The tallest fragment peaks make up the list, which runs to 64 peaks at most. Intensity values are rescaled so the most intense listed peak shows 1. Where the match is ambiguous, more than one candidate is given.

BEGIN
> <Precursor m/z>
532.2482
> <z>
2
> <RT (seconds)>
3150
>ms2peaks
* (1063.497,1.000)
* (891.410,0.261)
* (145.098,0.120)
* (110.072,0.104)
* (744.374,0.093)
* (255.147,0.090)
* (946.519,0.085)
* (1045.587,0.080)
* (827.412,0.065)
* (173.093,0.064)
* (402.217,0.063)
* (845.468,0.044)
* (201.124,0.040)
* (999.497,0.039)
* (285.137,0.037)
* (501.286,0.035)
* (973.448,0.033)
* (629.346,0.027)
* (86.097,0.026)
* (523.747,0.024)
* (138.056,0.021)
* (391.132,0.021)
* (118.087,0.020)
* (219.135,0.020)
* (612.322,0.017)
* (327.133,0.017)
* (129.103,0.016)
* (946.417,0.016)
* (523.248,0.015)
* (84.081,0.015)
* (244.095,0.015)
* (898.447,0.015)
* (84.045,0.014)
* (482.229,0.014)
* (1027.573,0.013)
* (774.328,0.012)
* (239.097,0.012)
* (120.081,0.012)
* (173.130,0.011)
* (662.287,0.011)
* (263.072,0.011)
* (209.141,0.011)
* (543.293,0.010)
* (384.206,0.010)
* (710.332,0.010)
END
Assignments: 84.045 imm(Q-NH3), 110.072 imm(H), 118.087 y1, 120.081 imm(F), 145.098 a2, 173.093 b2, 255.147 y2, 384.206 y3-H2O, 391.132 internal M[Oxidation]DQ, 402.217 y3, 501.286 y4, 523.248 precursor-H2O^2+, 612.322 y5-NH3, 629.346 y5, 662.287 b6, 744.374 y6, 827.412 y7-CH4SO, 891.410 y7, 898.447 y8-CH4SO, 946.417 b8, 1063.497 precursor
Suggested sequence: TAM[Oxidation]DQVFHV - 99%
Molecular formula: C46H70N12O15S; Theoretical neutral mass: 1062.4804 Da; Mass error: +1.3 ppm; Share of listed intensity explained: 77%; Bonds covered: 7 of 8; Measured neutral mass: 1062.482 Da

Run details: Organism(s): Homo sapiens. No protease step here; the peptides were measured undigested. Data acquired on Orbitrap Fusion.